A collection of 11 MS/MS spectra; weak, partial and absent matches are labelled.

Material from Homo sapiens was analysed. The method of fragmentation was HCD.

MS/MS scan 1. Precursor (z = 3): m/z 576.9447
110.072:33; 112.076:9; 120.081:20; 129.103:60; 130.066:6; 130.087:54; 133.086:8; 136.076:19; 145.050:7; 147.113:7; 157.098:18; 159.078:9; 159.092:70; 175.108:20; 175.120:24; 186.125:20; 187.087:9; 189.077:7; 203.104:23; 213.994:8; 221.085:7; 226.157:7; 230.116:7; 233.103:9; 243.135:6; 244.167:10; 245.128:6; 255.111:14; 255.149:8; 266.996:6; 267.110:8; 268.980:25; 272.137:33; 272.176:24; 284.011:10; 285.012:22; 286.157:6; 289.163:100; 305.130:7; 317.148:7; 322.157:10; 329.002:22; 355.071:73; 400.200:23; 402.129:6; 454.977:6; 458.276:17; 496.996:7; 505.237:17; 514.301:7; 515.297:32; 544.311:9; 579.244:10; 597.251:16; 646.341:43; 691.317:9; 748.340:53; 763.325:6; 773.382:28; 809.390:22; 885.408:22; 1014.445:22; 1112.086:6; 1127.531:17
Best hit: TTNVWIEHGWTDNR, firm, 99%
Modified residues: none; Error: +6.2 ppm; Share of listed intensity explained: 38%; Taxon: Homo sapiens; Measured neutral mass: 1727.812 Da
What each peak is: 110.072 is imm. H | 159.092 is imm. W | 175.108 is a2 | 175.120 is y1 | 203.104 is b2 | 272.137 is y2-NH3 | 289.163 is y2 | 317.148 is b3 | 400.200 is internal NVW | 505.237 is y4 | 691.317 is y5 | 748.340 is y6 | 885.408 is y7 | 1014.445 is y8 | 1127.531 is y9

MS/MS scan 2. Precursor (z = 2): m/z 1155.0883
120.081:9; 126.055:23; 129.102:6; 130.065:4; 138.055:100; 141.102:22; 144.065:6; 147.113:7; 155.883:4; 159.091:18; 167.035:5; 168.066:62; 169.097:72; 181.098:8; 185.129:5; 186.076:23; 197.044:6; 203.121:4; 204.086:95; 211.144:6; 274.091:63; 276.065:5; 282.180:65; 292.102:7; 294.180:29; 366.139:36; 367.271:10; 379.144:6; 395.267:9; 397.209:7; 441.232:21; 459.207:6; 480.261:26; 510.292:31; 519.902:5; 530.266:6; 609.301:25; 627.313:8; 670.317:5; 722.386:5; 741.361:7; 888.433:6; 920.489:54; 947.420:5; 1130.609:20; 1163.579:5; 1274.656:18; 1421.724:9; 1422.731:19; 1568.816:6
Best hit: PALLDC(cam)AFFGSPLPTIEWFK, firm, 99%
Modified residues: carbamidomethylation on C6; Error: +0.8 ppm; Share of listed intensity explained: 50%; Taxon: Homo sapiens; Measured neutral mass: 2308.162 Da
What each peak is: 120.081 is imm. F | 129.102 is y1-H2O | 141.102 is a2 | 147.113 is y1 | 159.091 is imm. W | 169.097 is b2 | 185.129 is internal AL | 211.144 is internal PL | 276.065 is internal DC(cam) | 282.180 is b3 | 294.180 is y2 | 367.271 is a4 | 379.144 is internal C(cam)AF | 395.267 is b4 | 441.232 is internal PTIE | 480.261 is y3 | 510.292 is b5 | 609.301 is y4 | 627.313 is internal PTIEW | 670.317 is b6 | 722.386 is y5 | 741.361 is b7 | 888.433 is b8 | 920.489 is y7 | 1130.609 is y9 | 1274.656 is y11 | 1421.724 is y12 | 1568.816 is y13

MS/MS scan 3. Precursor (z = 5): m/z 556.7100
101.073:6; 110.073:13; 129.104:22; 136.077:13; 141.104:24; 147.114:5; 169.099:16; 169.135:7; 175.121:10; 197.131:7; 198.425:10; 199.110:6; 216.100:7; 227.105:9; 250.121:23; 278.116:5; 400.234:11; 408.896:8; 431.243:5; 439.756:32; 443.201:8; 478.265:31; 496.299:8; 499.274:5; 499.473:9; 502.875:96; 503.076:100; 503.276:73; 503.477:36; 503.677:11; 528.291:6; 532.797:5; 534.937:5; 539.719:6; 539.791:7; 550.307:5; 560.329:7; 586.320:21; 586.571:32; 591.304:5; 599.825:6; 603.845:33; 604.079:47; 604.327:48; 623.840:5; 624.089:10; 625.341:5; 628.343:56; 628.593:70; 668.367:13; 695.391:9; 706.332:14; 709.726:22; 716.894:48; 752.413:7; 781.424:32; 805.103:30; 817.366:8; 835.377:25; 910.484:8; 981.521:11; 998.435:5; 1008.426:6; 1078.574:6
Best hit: (ac)-KVPASQPRPESKPESQIPPQRPQR, good, 90%
Modified residues: acetylation on the N-terminus; Error: +8.9 ppm; Share of listed intensity explained: 49%; Taxon: Homo sapiens; Measured neutral mass: 2778.514 Da
What each peak is: 101.073 is imm. Q | 175.121 is y1 | 400.234 is y3 | 431.243 is y7-NH3^2 | 439.756 is y7^2 | 478.265 is y12^3 | 496.299 is y8^2 | 502.875 is y22^5 | 503.076 is y22^5 13C | 503.276 is y22^5 13C2 | 503.477 is y22^5 13C3 | 560.329 is y9^2 | 603.845 is y10^2 | 625.341 is y16^3 | 668.367 is y11^2 | 695.391 is internal PRPESK | 709.726 is y18^3 | 716.894 is y12^2 | 752.413 is y19^3 | 781.424 is y20^3 | 805.103 is y21^3

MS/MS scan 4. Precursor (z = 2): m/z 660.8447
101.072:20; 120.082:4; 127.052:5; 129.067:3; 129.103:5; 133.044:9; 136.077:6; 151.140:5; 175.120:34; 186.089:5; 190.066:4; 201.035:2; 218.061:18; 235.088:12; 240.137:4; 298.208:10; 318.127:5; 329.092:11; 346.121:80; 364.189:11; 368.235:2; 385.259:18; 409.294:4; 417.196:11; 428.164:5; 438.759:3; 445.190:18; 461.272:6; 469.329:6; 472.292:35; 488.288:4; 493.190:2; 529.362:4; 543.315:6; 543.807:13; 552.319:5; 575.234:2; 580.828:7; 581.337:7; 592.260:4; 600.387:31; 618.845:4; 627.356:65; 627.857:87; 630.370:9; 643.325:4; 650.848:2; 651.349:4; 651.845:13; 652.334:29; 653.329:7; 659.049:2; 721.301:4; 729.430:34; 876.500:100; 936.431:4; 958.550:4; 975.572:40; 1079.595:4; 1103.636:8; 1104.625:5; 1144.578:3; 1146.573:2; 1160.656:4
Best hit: C(cam)GQVFEKSPLR, firm, 99%
Modified residues: carbamidomethylation on C1; Error: +7.0 ppm; Share of listed intensity explained: 67%; Taxon: Homo sapiens; Measured neutral mass: 1319.675 Da
What each peak is: 101.072 is imm. Q | 120.082 is imm. F | 133.044 is a1 | 175.120 is y1 | 186.089 is internal GQ | 190.066 is a2 | 218.061 is b2 | 318.127 is a3 | 329.092 is b3-NH3 | 346.121 is b3 | 368.235 is y3-NH3 | 385.259 is y3 | 417.196 is a4 | 428.164 is b4-NH3 | 445.190 is b4 | 472.292 is y4 | 488.288 is y8^2 | 543.315 is y9-H2O^2 | 543.807 is y9-NH3^2 | 552.319 is y9^2 | 575.234 is b5-NH3 | 580.828 is y10^2 | 592.260 is b5 | 600.387 is y5 | 651.845 is parent-H2O^2 | 652.334 is parent-NH3^2 | 721.301 is b6 | 729.430 is y6 | 876.500 is y7 | 936.431 is b8 | 958.550 is y8-NH3 | 975.572 is y8 | 1103.636 is y9 | 1146.573 is b10 | 1160.656 is y10

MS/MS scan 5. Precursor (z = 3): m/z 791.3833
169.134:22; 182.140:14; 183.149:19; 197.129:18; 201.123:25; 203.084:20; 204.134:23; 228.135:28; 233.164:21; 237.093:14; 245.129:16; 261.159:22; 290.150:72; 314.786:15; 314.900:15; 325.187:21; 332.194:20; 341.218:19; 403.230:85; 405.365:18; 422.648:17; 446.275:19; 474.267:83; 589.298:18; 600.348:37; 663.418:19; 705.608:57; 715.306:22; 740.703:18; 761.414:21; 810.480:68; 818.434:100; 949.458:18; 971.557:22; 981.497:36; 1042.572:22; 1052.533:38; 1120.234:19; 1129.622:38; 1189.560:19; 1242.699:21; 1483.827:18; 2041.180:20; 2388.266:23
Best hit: AAFLADPVSN(deam)MAMAYGSSLAAQGK, tentative, 50%; alternatively AAFLADPVSNMAMAYGSSLAAQGK via the M+1 peak, tentative, 40%
The 1 Da shift has two readings: isotope or deamidation.
Taxon: Homo sapiens; Measured neutral mass: 2371.128 Da
What each peak is (top candidate): 169.134 is internal PV-CO | 197.129 is internal PV | 201.123 is internal SL | 203.084 is internal MA | 204.134 is y2 | 233.164 is internal FL-CO | 261.159 is internal FL | 290.150 is b3 | 332.194 is y3 | 403.230 is b4 | 446.275 is a5 | 474.267 is b5 | 589.298 is b6 | 761.414 is y8 | 818.434 is y9 | 981.497 is y10 | 1052.533 is y11 | 1189.560 is b12

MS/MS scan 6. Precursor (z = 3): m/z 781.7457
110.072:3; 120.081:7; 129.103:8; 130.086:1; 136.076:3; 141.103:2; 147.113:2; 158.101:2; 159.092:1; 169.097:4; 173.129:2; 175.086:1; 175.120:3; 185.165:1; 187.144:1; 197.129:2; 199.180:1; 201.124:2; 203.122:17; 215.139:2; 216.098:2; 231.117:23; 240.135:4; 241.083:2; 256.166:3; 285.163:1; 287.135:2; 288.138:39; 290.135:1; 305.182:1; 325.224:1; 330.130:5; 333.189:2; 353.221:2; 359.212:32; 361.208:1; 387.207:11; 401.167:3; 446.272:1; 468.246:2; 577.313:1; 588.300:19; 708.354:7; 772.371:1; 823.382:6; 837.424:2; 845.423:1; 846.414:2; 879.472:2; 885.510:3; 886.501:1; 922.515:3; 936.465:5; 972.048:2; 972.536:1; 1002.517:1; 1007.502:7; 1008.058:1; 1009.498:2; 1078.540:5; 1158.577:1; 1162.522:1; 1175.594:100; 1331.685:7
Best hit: GTQ(deam)RLPKMVGVPAALDMMLTGR, tentative, 55%; alternatively GTQRLPKMVGVPAALDMMLTGR via the M+1 peak, tentative, 45%
The 1 Da shift has two readings: isotope or deamidation.
Taxon: Homo sapiens; Measured neutral mass: 2342.215 Da
What each peak is (top candidate): 141.103 is internal PA-CO | 169.097 is internal PA | 175.120 is y1 | 187.144 is internal LT-CO | 197.129 is internal VP | 203.122 is internal MV-CO | 215.139 is internal LT | 231.117 is internal MV | 240.135 is internal PAA | 256.166 is internal VGV | 288.138 is internal MVG | 333.189 is y3 | 353.221 is internal VGVP | 359.212 is internal KMV | 387.207 is internal MVGV | 446.272 is y4 | 468.246 is internal PAALD | 577.313 is y5 | 588.300 is y11^2 | 708.354 is y6 | 823.382 is y7 | 936.465 is y8 | 1007.502 is y9 | 1078.540 is y10 | 1175.594 is y11 | 1331.685 is y13

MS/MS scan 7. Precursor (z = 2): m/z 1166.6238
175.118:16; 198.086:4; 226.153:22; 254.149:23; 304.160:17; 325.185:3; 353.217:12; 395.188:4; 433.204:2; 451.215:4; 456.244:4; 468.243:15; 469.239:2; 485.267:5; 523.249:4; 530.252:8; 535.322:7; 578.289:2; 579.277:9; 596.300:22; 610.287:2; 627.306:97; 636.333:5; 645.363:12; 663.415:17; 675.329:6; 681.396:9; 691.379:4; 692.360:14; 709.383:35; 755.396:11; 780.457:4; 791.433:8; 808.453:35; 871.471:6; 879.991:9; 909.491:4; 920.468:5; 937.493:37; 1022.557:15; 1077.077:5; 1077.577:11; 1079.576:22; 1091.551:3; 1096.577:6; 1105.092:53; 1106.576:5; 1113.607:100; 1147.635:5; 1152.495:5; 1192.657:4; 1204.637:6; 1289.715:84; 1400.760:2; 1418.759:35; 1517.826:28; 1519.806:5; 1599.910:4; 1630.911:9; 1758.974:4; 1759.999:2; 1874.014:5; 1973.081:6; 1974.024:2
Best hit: (ac)-M(ox)GLVDQLVEPLGPGLKPPEER, good, 90%
Modified residues: acetylation on the N-terminus and oxidation on M1; Error: +8.0 ppm; Share of listed intensity explained: 50%; Taxon: Homo sapiens; Measured neutral mass: 2331.233 Da
What each peak is: 175.118 is y1 | 226.153 is internal KP | 304.160 is y2 | 325.185 is internal LGPG | 433.204 is y3 | 456.244 is internal LVDQ | 530.252 is y4 | 535.322 is internal PLGPGL | 610.287 is y5-NH3 | 627.306 is y5 | 645.363 is y12^2 | 755.396 is y6 | 871.471 is y16-NH3^2 | 879.991 is y16^2 | 937.493 is y17^2 | 1022.557 is y9 | 1079.576 is y10 | 1192.657 is y11 | 1289.715 is y12 | 1400.760 is y13-H2O | 1418.759 is y13 | 1517.826 is y14 | 1630.911 is y15 | 1758.974 is y16 | 1874.014 is y17 | 1973.081 is y18

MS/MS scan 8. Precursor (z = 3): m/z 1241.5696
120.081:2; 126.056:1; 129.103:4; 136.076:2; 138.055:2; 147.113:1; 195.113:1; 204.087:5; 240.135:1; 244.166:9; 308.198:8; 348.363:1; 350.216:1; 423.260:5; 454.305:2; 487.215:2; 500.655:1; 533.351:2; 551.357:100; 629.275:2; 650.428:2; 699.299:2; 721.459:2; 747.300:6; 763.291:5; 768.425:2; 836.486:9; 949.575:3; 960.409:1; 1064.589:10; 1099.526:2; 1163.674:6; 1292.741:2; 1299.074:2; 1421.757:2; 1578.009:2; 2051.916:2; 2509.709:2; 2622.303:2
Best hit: (ac)-NDEMPTC(cam)LLC(cam)VC(cam)LSGSVYC(cam)EEVDIDAVPPLPK, good, 90%
Modified residues: acetylation on the N-terminus, carbamidomethylation on C7, carbamidomethylation on C10, carbamidomethylation on C12 and carbamidomethylation on C19; Error: +4.7 ppm; Share of listed intensity explained: 75%; Taxon: Homo sapiens; Measured neutral mass: 3721.687 Da
What each peak is: 129.103 is y1-H2O | 136.076 is imm. Y | 147.113 is y1 | 195.113 is internal PP | 244.166 is y2 | 308.198 is internal PPL | 454.305 is y4 | 551.357 is y5 | 650.428 is y6 | 721.459 is y7 | 836.486 is y8 | 949.575 is y9 | 1064.589 is y10 | 1163.674 is y11 | 1421.757 is y13

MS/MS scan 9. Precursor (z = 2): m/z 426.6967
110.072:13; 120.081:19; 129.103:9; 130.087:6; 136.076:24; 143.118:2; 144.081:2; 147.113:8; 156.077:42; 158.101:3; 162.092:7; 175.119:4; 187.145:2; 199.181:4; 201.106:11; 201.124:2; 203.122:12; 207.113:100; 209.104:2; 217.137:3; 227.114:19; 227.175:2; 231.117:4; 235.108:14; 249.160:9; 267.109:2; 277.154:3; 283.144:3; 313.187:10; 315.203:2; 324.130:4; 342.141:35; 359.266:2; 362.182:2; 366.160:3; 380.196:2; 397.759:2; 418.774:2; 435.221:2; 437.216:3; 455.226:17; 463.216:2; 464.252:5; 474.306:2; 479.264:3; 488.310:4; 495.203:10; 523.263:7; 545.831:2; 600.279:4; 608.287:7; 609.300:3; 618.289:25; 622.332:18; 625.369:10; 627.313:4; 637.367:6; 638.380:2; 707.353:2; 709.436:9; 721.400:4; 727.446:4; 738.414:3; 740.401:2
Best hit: SFYIN(deam)AH, firm, 99%
Modified residues: deamidation on N5; Error: -3.0 ppm; Share of listed intensity explained: 60%; Taxon: Homo sapiens; Measured neutral mass: 851.379 Da
What each peak is: 110.072 is imm. H | 120.081 is imm. F | 136.076 is imm. Y | 156.077 is y1 | 207.113 is a2 | 209.104 is y2-H2O | 227.114 is y2 | 235.108 is b2 | 249.160 is internal YI-CO | 277.154 is internal YI | 324.130 is y3-H2O | 342.141 is y3 | 437.216 is y4-H2O | 455.226 is y4 | 463.216 is internal YIN(deam)A | 618.289 is y5

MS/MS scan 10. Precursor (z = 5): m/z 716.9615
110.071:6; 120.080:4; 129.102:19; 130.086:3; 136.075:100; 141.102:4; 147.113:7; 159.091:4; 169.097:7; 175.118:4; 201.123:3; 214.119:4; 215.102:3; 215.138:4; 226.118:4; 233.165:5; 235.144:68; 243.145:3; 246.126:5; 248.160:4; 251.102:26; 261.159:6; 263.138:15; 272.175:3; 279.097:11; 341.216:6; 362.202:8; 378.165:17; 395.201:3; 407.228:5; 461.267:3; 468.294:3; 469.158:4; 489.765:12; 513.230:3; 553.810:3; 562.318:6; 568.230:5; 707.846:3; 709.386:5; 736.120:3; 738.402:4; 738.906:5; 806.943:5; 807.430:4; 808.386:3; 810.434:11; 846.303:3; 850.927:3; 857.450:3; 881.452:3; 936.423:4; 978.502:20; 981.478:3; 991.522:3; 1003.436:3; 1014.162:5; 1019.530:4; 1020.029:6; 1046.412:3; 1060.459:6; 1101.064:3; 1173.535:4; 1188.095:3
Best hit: YVDYVNC(cam)GHVTAYGPGLTHGVVNKPATFTVNTK via the M+1 peak, good, 85%; alternatively YVDYVNC(cam)GHVTAYGPGLTHGVVN(deam)KPATFTVNTK, speculative, 5%
Modified residues: carbamidomethylation on C7; Share of listed intensity explained: 70%; Taxon: Homo sapiens; Measured neutral mass: 3579.771 Da (M+1 peak)
What each peak is (top candidate): 110.071 is imm. H | 120.080 is imm. F | 129.102 is y1-H2O | 130.086 is y1-NH3 | 136.075 is imm. Y | 141.102 is internal PA-CO | 147.113 is y1 | 169.097 is internal PA | 201.123 is internal VT | 214.119 is internal VN | 215.102 is internal VD | 215.138 is internal LT | 235.144 is a2 | 243.145 is internal NK | 248.160 is y2 | 251.102 is internal DY-CO | 263.138 is b2 | 279.097 is internal DY | 362.202 is y3 | 378.165 is b3 | 395.201 is internal GHVT | 461.267 is y4 | 469.158 is internal NC(cam)GH | 489.765 is y9^2 | 553.810 is y10^2 | 562.318 is y5 | 709.386 is y6 | 806.943 is y15^2 | 810.434 is y7

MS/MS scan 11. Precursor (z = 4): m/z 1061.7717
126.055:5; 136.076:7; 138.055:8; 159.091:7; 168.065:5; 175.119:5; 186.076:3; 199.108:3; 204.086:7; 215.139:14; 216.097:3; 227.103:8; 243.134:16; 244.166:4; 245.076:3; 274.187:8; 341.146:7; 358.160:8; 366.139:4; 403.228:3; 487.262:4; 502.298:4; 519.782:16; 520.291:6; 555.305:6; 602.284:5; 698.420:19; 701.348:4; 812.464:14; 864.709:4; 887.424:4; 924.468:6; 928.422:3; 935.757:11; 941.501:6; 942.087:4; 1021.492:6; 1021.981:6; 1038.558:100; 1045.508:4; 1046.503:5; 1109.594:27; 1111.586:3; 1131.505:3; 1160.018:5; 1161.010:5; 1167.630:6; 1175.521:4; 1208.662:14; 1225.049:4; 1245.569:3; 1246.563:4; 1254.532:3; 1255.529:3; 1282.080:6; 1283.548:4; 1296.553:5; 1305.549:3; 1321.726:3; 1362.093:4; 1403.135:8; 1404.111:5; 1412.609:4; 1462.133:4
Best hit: LEDEGGYFC(cam)QLYTEDTHHQIATLTVLVAPENPVVEVR via the M+1 peak, good, 85%
Modified residues: carbamidomethylation on C9; Share of listed intensity explained: 63%; Taxon: Homo sapiens; Measured neutral mass: 4243.058 Da (M+1 peak)
What each peak is: 136.076 is imm. Y | 175.119 is y1 | 199.108 is internal PE-CO | 215.139 is a2 | 227.103 is internal PE | 243.134 is b2 | 245.076 is internal ED | 274.187 is y2 | 341.146 is internal PEN | 358.160 is b3 | 403.228 is y3 | 502.298 is y4 | 519.782 is y9^2 | 555.305 is y10^2 | 698.420 is y6 | 812.464 is y7 | 924.468 is y8-NH3 | 941.501 is y8 | 1038.558 is y9 | 1045.508 is b27^3 | 1109.594 is y10 | 1208.662 is y11 | 1254.532 is b21^2 | 1296.553 is b22-NH3^2 | 1403.135 is b24-H2O^2